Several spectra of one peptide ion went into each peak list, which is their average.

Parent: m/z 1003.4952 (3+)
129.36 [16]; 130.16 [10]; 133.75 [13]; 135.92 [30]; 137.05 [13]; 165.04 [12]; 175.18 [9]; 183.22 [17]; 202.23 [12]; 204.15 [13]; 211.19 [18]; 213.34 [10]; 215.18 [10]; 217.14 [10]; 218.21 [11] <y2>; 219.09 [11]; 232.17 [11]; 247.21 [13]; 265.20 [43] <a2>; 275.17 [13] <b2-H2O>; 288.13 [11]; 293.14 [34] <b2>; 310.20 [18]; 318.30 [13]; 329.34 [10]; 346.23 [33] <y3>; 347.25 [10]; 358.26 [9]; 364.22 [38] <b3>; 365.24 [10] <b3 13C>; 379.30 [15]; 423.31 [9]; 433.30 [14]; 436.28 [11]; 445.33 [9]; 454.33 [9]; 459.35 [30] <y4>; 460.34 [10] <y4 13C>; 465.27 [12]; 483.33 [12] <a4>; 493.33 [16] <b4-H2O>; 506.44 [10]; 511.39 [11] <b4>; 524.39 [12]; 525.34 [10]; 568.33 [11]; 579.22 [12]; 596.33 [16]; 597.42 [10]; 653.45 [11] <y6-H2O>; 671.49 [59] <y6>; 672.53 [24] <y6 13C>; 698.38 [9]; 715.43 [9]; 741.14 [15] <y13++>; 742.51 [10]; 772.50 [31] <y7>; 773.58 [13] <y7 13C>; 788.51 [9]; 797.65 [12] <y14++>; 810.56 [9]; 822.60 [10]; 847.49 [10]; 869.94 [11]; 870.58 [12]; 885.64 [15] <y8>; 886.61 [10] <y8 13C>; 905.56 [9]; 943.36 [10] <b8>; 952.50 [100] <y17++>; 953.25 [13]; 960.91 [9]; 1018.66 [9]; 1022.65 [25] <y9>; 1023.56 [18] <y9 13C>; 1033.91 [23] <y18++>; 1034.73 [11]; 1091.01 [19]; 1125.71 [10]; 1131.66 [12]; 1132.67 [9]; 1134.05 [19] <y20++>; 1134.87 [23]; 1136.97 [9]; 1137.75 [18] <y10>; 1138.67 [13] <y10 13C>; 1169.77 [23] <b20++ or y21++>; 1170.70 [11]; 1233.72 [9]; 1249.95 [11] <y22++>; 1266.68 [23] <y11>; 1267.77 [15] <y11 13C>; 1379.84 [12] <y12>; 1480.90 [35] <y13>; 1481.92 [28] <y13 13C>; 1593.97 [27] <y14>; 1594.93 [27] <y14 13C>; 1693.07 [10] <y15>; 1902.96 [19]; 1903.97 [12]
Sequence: EYAFC(cam)ASNYPLVITLEDHLTPDLQAK [secure]
Formula: C136H206N32O43S; Theoretical neutral mass: 3007.4637 Da; Backbone bonds with an ion: 19 of 25; Residues the ladder does not order: E1-Y2, C5-A6, S7-N8, P10-L11, P21-D22, A25-K26

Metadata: Species of origin: Zea mays. Fragmentation: HCD. Fragment tolerance: 0.5 m/z.